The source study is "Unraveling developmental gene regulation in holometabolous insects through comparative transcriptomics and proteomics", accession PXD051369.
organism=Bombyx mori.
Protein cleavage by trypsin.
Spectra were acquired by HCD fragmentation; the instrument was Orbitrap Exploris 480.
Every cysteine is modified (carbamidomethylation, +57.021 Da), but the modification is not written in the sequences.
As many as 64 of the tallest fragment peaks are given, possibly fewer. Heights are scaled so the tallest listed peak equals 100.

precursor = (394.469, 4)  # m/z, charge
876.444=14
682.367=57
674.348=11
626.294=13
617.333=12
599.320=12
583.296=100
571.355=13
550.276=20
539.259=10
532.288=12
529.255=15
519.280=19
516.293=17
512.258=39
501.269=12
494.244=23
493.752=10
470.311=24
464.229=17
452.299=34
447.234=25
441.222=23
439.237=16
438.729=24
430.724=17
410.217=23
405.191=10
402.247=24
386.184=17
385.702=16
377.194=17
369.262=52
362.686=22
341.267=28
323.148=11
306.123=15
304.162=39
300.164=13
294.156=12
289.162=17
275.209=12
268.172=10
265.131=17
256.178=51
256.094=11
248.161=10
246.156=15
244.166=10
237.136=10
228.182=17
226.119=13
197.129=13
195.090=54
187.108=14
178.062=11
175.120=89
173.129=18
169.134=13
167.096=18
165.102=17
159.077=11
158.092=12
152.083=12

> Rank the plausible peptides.
#1 RVLTTQGHVAAHER: 0.99

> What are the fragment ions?
583.296 (y5) | 175.120 (y1) | 682.367 (y6) | 195.090 (int. GH) | 369.262 (b3) | 256.178 (b2) | 304.162 (y2) | 512.258 (y4) | 452.299 (b4-H2O) | 341.267 (a3) | 470.311 (b4) | 438.729 (y8++) | 441.222 (y3) | 410.217 (y7++) | 494.244 (y4-H2O) | 228.182 (a2) | 876.444 (y8) | 571.355 (b5) | 294.156 (int. GHV) | 158.092 (y1-NH3) | 323.148 (int. QGH) | 237.136 (int. HV) | 493.752 (y9-H2O++)